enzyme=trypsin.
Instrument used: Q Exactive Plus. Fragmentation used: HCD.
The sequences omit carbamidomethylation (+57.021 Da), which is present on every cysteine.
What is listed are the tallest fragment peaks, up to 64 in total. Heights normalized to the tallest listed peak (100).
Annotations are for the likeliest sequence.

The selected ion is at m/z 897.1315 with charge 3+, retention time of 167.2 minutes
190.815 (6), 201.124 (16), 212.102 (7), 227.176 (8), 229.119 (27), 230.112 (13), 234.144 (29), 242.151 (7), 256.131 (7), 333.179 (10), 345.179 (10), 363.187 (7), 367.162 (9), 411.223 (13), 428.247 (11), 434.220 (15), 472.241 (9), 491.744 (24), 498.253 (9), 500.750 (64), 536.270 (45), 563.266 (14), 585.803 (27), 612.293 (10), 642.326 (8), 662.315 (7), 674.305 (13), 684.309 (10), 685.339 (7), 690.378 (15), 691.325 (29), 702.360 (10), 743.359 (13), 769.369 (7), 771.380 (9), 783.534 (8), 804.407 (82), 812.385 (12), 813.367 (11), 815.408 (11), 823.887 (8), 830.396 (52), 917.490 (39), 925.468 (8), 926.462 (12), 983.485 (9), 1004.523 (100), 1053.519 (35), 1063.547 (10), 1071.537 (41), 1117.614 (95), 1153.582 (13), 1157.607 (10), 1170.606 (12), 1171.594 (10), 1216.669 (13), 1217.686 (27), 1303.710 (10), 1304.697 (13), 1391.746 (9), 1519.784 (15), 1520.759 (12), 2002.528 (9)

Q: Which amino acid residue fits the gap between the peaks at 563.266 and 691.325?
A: The observed gap, 128.059, agrees with the residue mass of glutamine (Q), 128.059.

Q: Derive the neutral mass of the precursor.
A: The calculation (m/z − 1.00728) × 3 returns 2688.373 Da.

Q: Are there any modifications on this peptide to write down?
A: No modification to report.

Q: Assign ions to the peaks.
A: 234.144 is y(2) +SK; 363.187 is y(3) +E; 434.220 is y(4) +A; 563.266 is y(5) +E; 691.325 is y(6) +Q; 804.407 is y(7) +L; 917.490 is y(8) +L; 1004.523 is y(9) +S; 1117.614 is y(10) +I; 1216.669 is y(11) +V; 1303.710 is y(12) +S; 1519.784 is y(14) +ES; 230.112 is b(2) +QT; 428.247 is b(4) +VV; 830.396 is b(8); 1071.537 is b(11) +LGA; 1170.606 is b(12) +V; 345.179 is y(3)-H2O; 674.305 is y(6)-NH3; 212.102 is b(2)-H2O; 411.223 is b(4)-NH3; 498.253 is b(5)-NH3; 612.293 is b(6)-H2O; 812.385 is b(8)-H2O; 813.367 is b(8)-NH3; 925.468 is b(9)-H2O; 1053.519 is b(11)-H2O; 1153.582 is b(12)-NH3; 201.124 is int TV; 227.176 is int LL; 229.119 is int VE; 242.151 is int LQ

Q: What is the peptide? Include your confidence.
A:
1. QTVVSDAELGAVESSVISLLQEAESK (near certain, 99%)

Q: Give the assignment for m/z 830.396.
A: Assignment for m/z 830.396: b(8), i.e. the first 8 residues (QTVVSDAE), charge 1+.